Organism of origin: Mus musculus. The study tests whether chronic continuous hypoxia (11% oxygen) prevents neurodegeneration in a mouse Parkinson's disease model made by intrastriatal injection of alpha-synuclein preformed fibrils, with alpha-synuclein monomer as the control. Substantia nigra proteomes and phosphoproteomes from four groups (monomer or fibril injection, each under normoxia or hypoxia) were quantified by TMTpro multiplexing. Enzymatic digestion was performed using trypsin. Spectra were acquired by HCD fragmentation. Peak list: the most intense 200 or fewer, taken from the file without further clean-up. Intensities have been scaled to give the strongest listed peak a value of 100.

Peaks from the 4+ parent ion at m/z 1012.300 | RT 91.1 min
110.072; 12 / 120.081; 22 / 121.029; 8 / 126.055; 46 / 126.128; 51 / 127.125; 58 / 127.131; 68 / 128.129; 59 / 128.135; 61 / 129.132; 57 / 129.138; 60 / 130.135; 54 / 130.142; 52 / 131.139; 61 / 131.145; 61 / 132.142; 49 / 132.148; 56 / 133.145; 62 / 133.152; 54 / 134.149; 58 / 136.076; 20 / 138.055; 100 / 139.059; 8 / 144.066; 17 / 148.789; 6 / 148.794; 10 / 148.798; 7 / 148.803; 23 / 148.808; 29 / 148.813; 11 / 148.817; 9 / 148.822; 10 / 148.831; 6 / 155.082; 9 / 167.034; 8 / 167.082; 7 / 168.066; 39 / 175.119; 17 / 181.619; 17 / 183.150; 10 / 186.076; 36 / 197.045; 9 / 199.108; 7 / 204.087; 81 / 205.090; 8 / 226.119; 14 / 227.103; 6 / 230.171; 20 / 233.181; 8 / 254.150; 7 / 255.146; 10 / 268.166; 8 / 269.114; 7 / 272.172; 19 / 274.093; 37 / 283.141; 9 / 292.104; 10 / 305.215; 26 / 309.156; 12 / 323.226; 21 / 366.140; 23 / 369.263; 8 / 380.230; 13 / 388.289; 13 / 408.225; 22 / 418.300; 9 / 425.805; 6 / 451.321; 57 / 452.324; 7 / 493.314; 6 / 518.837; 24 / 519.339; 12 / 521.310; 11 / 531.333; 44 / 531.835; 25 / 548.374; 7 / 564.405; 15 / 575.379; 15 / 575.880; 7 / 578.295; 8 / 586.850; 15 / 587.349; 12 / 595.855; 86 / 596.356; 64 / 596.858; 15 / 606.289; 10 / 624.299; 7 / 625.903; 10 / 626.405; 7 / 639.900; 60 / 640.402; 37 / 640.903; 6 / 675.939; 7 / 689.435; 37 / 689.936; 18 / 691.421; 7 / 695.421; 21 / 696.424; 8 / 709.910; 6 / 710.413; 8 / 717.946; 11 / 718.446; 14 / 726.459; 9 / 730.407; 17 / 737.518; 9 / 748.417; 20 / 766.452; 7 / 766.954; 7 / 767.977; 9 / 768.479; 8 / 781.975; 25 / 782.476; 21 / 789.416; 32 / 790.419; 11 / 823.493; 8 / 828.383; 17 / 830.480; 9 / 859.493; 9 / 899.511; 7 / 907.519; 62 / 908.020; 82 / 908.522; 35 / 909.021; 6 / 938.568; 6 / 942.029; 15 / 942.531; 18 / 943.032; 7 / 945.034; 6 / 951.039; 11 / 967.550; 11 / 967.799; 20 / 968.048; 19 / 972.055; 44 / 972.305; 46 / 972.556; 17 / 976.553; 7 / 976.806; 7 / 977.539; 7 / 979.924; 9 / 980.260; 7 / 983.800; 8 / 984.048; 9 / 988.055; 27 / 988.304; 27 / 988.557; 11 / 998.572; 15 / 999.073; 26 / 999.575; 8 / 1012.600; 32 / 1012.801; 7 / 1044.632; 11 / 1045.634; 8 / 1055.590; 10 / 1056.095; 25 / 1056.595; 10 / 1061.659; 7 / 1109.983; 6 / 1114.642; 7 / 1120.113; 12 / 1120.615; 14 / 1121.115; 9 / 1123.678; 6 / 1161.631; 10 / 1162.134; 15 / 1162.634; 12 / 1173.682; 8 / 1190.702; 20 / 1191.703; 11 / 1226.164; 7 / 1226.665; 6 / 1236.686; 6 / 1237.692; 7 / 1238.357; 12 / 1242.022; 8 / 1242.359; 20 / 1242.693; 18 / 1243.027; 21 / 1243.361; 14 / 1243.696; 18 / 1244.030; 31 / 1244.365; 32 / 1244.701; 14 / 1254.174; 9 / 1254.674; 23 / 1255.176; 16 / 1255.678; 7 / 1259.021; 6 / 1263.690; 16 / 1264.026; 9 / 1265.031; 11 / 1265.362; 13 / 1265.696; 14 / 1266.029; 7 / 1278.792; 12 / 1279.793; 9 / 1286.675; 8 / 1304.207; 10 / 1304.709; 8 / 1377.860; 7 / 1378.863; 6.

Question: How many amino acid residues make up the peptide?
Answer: The peptide has 30 residues.

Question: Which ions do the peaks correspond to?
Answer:
* 126.128 = reporter
* 127.125 = reporter
* 127.131 = reporter
* 128.129 = reporter
* 128.135 = reporter
* 129.132 = reporter
* 129.138 = reporter
* 130.135 = reporter
* 130.142 = reporter
* 131.139 = reporter
* 131.145 = reporter
* 132.142 = reporter
* 132.148 = reporter
* 133.145 = reporter
* 133.152 = reporter
* 134.149 = reporter
* 175.119 = y1
* 255.146 = y2-NH3
* 272.172 = y2
* 283.141 = int. PGQ
* 305.215 = intact tag
* 369.263 = b1++
* 425.805 = b2++
* 518.837 = b4++
* 519.339 = b4++ iso1
* 521.310 = int. PVNIP
* 531.333 = y9++
* 531.835 = y9++ iso1
* 575.379 = b5++
* 575.880 = b5++ iso1
* 586.850 = y10-H2O++
* 587.349 = y10-H2O++ iso1
* 595.855 = y10++
* 596.356 = y10++ iso1
* 596.858 = y10++ iso2
* 639.900 = b6++
* 640.402 = b6++ iso1
* 640.903 = b6++ iso2
* 689.435 = b7++
* 689.936 = b7++ iso1
* 695.421 = y6
* 696.424 = y6 iso1
* 709.910 = y12++
* 710.413 = y12++ iso1
* 717.946 = b8++
* 718.446 = b8++ iso1
* 737.518 = b1
* 766.452 = y13++
* 766.954 = y13++ iso1
* 781.975 = b9++
* 782.476 = b9++ iso1
* 830.480 = y14++
* 907.519 = y16++
* 908.020 = y16++ iso1
* 908.522 = y16++ iso2
* 909.021 = y16++ iso3
* 942.029 = y17-H3PO4++
* 942.531 = y17-H3PO4++ iso1
* 943.032 = y17-H3PO4++ iso2
* 998.572 = y18-H3PO4++
* 999.073 = y18-H3PO4++ iso1
* 999.575 = y18-H3PO4++ iso2
* 1044.632 = y9-NH3
* 1045.634 = y9-NH3 iso1
* 1055.590 = y19-H3PO4++
* 1061.659 = y9
* 1120.113 = y20-H3PO4++
* 1120.615 = y20-H3PO4++ iso1
* 1121.115 = y20-H3PO4++ iso2
* 1173.682 = y10-NH3
* 1190.702 = y10
* 1191.703 = y10 iso1
* 1278.792 = b6
* 1279.793 = b6 iso1
* 1377.860 = b7
* 1378.863 = b7 iso1

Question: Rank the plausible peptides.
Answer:
1. (tmtpro)-K(tmtpro)IGELEVGQM(ox)ENIS(ph)PGQIIDEPIRPVNIPR	confident, 99%